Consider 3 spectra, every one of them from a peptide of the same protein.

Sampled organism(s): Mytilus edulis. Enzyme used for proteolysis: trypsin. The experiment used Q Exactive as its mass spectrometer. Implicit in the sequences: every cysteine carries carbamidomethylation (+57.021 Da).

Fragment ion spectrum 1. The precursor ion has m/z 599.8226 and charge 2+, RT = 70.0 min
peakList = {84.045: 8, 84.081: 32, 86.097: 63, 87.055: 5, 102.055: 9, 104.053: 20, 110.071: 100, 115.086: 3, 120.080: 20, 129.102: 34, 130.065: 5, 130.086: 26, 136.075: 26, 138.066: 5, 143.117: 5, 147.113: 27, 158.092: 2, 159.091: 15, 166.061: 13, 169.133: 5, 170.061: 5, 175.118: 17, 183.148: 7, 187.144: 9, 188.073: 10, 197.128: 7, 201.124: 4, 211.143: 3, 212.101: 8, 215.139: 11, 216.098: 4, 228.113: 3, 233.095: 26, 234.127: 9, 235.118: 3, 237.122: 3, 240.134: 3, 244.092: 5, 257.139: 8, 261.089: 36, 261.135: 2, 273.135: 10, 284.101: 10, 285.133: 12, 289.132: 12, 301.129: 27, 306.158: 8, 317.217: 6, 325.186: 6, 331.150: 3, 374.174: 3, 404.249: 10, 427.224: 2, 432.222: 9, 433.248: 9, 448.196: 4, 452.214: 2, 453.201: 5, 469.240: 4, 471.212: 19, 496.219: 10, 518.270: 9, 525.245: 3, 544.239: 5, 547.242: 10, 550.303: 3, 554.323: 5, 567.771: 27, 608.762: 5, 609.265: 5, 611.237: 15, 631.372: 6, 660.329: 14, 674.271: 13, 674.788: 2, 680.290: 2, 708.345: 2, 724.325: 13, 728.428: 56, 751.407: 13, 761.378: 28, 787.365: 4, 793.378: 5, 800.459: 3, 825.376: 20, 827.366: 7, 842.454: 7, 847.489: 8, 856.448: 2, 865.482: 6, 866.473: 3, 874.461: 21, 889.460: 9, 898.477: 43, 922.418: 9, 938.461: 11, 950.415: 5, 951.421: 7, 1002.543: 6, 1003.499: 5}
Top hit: WFHPNISGIK [0.99]
Identified fragments: 84.081 = imm. K-NH3, 86.097 = imm. L/I, 87.055 = imm. N, 110.071 = imm. H, 120.080 = imm. F, 129.102 = y1-H2O, 130.086 = y1-NH3, 147.113 = y1, 159.091 = imm. W, 306.158 = a2, 317.217 = y3, 325.186 = int. PNI, 404.249 = y4, 433.248 = y8(2+), 453.201 = b3-H2O, 469.240 = int. PNISG, 471.212 = b3, 631.372 = y6, 728.428 = y7, 865.482 = y8, 922.418 = b8-NH3

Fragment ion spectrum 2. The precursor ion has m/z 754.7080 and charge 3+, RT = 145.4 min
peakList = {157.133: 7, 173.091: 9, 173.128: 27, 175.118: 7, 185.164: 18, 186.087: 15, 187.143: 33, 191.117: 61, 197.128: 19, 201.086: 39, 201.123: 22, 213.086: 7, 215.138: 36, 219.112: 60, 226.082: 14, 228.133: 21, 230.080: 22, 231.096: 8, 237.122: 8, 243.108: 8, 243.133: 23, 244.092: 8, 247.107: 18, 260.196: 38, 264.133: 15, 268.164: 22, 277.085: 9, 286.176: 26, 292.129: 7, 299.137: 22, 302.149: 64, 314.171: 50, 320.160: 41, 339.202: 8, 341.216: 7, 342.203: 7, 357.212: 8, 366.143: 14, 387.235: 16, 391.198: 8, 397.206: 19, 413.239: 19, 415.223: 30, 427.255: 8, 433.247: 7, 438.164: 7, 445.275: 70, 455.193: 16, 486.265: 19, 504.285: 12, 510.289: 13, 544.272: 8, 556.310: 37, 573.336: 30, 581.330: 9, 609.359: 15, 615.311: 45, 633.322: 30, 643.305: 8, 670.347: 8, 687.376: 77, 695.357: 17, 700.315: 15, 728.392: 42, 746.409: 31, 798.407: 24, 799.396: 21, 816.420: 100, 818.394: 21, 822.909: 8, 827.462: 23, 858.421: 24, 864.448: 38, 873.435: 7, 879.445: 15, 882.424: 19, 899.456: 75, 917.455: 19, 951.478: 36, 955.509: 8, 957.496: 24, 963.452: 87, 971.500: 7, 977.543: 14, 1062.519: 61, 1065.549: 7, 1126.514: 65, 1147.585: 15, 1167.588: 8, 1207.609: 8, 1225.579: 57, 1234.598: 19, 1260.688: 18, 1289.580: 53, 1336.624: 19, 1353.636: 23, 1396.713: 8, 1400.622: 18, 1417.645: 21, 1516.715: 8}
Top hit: FATLAELVQYYM[Oxidation]ENQGQLK [0.99]
Identified fragments: 173.091 = int. AT, 186.087 = int. QG, 187.143 = int. TL-CO, 191.117 = a2, 197.128 = int. TL-H2O, 201.086 = int. AE, 215.138 = int. TL, 219.112 = b2, 226.082 = int. EN-H2O, 228.133 = int. VQ, 243.108 = int. NQ, 243.133 = int. EL, 244.092 = int. EN, 260.196 = y2, 264.133 = int. QY-CO, 268.164 = int. ATL-H2O, 277.085 = int. M[Oxidation]E, 286.176 = int. ATL, 292.129 = int. QY, 302.149 = b3-H2O, 314.171 = int. LAE, 320.160 = b3, 341.216 = int. LVQ, 342.203 = int. ELV, 357.212 = int. ATLA, 391.198 = int. VQY, 413.239 = int. AELV, 427.255 = int. LAEL, 433.247 = b4, 445.275 = y4, 455.193 = int. QYY, 486.265 = b5-H2O, 504.285 = b5, 556.310 = y5-NH3, 573.336 = y5, 615.311 = b6-H2O, 633.322 = b6, 670.347 = y6-NH3, 687.376 = y6, 700.315 = y11-H2O(2+), 728.392 = b7-H2O, 746.409 = b7, 798.407 = y7-H2O, 799.396 = y7-NH3, 816.420 = y7, 827.462 = b8-H2O, 899.456 = y8-CH4SO, 955.509 = b9-H2O, 963.452 = y8, 1062.519 = y9-CH4SO, 1126.514 = y9, 1225.579 = y10-CH4SO, 1289.580 = y10, 1353.636 = y11-CH4SO, 1400.622 = y11-NH3, 1417.645 = y11, 1516.715 = y12

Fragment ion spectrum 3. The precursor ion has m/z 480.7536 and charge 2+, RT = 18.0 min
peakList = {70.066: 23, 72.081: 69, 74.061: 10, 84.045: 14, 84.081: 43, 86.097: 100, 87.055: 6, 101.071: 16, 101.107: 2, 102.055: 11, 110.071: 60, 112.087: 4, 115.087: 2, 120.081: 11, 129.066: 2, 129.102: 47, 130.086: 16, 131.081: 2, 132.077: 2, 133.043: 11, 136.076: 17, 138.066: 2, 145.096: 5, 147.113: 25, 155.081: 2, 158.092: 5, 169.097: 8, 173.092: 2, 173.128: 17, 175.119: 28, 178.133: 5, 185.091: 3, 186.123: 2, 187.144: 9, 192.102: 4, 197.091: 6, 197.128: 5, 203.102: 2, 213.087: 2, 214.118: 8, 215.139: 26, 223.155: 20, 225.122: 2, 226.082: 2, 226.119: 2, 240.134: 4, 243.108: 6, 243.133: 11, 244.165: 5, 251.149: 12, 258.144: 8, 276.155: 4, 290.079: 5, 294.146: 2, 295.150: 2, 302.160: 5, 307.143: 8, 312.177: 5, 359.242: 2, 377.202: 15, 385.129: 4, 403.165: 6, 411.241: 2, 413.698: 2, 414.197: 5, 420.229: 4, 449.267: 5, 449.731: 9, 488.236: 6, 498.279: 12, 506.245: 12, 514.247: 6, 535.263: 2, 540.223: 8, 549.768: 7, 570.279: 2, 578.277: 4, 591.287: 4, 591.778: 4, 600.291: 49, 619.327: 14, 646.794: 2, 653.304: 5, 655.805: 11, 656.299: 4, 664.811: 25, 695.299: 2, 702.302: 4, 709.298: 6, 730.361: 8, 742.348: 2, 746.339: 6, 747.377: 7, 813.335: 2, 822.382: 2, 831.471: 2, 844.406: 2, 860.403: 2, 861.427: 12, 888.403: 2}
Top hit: VNQLETEK [0.99]
Identified fragments: 72.081 = imm. V, 74.061 = imm. T, 84.045 = imm. E-H2O, 84.081 = imm. K-NH3, 86.097 = imm. L/I, 87.055 = imm. N, 101.071 = imm. Q, 101.107 = imm. K, 102.055 = imm. E, 129.102 = y1-H2O, 130.086 = y1-NH3, 147.113 = y1, 186.123 = a2, 197.091 = b2-NH3, 214.118 = b2, 258.144 = y2-H2O, 276.155 = y2, 377.202 = y3, 488.236 = y4-H2O, 506.245 = y4, 619.327 = y5, 730.361 = y6-NH3, 844.406 = y7-NH3, 861.427 = y7

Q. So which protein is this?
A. Tyrosine-protein phosphatase non-receptor type (MEDL_4107, A0A8S3PZ24).

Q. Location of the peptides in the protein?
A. WFHPNISGIK (28-37), FATLAELVQYYMENQGQLK (93-111), VNQLETEK (244-251).

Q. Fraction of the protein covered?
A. 6% coverage, from 37 of 660 residues.